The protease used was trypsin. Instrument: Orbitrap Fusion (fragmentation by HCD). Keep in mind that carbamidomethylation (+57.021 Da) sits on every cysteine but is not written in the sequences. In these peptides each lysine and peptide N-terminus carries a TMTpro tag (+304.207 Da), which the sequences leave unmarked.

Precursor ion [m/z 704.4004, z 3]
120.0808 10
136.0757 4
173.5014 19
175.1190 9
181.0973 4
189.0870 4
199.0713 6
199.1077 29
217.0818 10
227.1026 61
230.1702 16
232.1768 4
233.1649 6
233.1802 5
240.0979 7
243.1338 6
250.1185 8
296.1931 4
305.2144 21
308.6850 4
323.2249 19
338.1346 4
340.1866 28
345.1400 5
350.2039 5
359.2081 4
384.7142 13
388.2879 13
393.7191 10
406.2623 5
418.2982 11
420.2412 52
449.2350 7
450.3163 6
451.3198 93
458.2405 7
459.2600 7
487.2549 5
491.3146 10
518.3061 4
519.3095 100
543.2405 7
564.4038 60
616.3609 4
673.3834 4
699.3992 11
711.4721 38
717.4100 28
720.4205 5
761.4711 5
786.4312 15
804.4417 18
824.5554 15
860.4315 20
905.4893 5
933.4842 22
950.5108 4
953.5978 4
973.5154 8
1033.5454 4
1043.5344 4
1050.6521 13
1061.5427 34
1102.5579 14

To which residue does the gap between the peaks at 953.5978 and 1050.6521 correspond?
A difference of 97.0543 is observed; it matches proline (P), residue mass 97.0528.

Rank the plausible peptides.
DVPTSEQPELFLK (confidence 99%)

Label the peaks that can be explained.
120.0808 imm F, 181.0973 internal-PT-H2O, 189.0870 internal-TS, 199.0713 internal-SE-H2O, 199.1077 internal-PT, 217.0818 internal-SE, 227.1026 internal-PE, 243.1338 internal-EL, 305.2144 intact tag, 340.1866 internal-PEL, 345.1400 internal-SEQ, 420.2412 b(1), 451.3198 y(1), 487.2549 internal-PELF, 491.3146 a(2), 519.3095 b(2), 543.2405 internal-PTSEQ, 564.4038 y(2), 616.3609 b(3), 699.3992 b(4)-H2O, 711.4721 y(3), 717.4100 b(4), 786.4312 b(5)-H2O, 804.4417 b(5), 824.5554 y(4), 905.4893 a(6), 933.4842 b(6), 953.5978 y(5), 1033.5454 a(7), 1043.5344 b(7)-H2O, 1050.6521 y(6), 1061.5427 b(7)

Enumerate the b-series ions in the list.
b1, b2, b3, b4, b5, b6 and b7.

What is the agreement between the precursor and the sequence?
Error in ppm: -0.6 (calculated m/z 704.4008).

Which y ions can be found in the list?
y1, y2, y3, y4, y5 and y6.

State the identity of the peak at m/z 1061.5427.
Identity of m/z 1061.5427: b(7) - the first 7 residues (DVPTSEQ), charge 1+.